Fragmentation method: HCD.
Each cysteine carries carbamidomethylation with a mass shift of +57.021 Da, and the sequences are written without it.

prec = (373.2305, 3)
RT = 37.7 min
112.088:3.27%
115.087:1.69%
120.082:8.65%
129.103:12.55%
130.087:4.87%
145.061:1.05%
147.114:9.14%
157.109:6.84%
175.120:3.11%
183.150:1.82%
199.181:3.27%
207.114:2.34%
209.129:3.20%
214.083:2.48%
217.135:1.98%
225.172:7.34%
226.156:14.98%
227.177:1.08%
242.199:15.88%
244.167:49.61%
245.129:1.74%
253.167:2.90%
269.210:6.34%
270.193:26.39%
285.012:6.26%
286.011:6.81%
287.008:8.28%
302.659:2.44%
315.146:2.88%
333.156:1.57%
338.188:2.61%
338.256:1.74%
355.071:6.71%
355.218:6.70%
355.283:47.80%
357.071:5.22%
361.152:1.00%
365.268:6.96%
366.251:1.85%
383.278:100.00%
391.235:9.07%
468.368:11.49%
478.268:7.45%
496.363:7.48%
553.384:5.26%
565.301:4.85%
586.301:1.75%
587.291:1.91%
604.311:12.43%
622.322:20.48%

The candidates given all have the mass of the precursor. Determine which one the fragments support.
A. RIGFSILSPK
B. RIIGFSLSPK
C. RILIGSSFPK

Answer: C

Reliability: 99%
Assignments: 112.09 immonium R-NH3, 120.08 immonium F, 129.10 y1-H2O, 130.09 y1-NH3, 145.06 internal GS, 147.11 y1, 199.18 internal IL-CO, 217.14 internal FP-CO, 226.16 y2-H2O, 227.18 internal IL, 242.20 a2, 244.17 y2, 245.13 internal FP, 253.17 b2-NH3, 270.19 b2, 302.66 y6-H2O^2, 355.28 a3, 365.27 b3-H2O, 366.25 b3-NH3, 383.28 b3, 391.24 y3, 468.37 a4, 478.27 y4, 496.36 b4, 553.38 b5, 565.30 y5, 604.31 y6-H2O, 622.32 y6